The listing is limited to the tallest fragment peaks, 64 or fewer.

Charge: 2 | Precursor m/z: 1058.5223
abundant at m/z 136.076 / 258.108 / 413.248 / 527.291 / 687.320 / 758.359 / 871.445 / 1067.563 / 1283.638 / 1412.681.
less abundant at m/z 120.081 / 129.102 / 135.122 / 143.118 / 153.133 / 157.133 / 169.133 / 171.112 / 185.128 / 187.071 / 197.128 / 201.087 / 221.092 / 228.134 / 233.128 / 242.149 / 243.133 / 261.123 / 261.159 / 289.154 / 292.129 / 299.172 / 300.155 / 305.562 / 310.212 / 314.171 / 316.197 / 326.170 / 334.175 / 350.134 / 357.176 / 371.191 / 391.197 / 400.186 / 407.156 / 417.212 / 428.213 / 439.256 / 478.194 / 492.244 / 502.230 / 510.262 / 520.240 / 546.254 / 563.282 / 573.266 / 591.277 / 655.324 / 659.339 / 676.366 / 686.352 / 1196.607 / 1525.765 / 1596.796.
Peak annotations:
135.122 y1-H2O
136.076 Imm-Y
143.118 int GI-CO
153.133 y1
157.133 int AL-CO
169.133 int PV-CO
171.112 int GI
185.128 int AL
187.071 int GE
197.128 int PV
201.087 int EA
221.092 b2
228.134 int GIG
233.128 int PY-CO
243.133 int LE
258.108 int GEA
261.123 int PY
299.172 y2-NH3
300.155 int IGE
310.212 int PVI
314.171 int EAL
316.197 y2
326.170 int EPV
334.175 b3
357.176 int GIGE
371.191 int IGEA
391.197 b4
413.248 y3
439.256 int EPVI
492.244 a5
502.230 b5-H2O
510.262 y4-NH3
520.240 b5
527.291 y4
563.282 a6
573.266 b6-H2O
591.277 b6
655.324 int PVIAC(cam)N
686.352 b7-H2O
687.320 y5
758.359 y6
871.445 y7
1067.563 y9
1196.607 y10
1283.638 y11
1412.681 y12
1525.765 y13
1596.796 y14
Best match: YGIGEALESEPVIAC(cam)NPYK(+6) - 99%
Mods: carbamidomethylation on C15 and a heavy SILAC label on K19 | Calculated monoisotopic mass: 2115.0290 Da | Bonds covered: 16 of 18 | Source protein: Titin (Ttn, A2ASS6) | Stretches of unproven order: Y1-G2, P11-V12

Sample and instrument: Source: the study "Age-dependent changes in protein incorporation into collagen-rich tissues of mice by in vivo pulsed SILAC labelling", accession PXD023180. The sample was obtained from Mus musculus. Experimental condition: treatment: pulsed SILAC heavy lysine diet. Proteolytic enzyme: trypsin. Precursor fragmentation: HCD.